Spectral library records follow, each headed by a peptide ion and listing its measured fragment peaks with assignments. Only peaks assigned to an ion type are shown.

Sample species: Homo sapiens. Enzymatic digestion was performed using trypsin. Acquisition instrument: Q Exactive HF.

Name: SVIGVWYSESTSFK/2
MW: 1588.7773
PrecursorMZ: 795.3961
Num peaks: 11
147.113 45 y1+
159.091 49 Imm-W
159.113 100 a2+
187.107 97 b2+
339.200 32 b4-H2O+
357.214 47 b4+
569.296 30 y5+
785.367 79 y7+
948.421 60 y8+
1134.515 81 y9+
1290.594 39 y11+
Confidence in the match: secure, 99%

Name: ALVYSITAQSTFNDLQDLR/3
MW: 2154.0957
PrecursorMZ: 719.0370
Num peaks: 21
157.132 72 a2+
173.130 15 int SI-CO
175.120 46 y1+
185.128 100 b2+
185.164 53 int LV-CO
201.122 29 int SI
213.160 16 int LV
215.138 15 int IT
235.143 14 int VY-CO
242.150 15 int LQ
263.140 12 int VY
284.195 33 b3+
288.202 75 y2+
403.232 19 y3+
531.291 26 y4+
644.369 42 y5+
759.407 28 y6+
873.433 55 y7+
1020.501 49 y8+
1121.568 27 y9+
1208.607 32 y10+
Confidence in the match: secure, 99%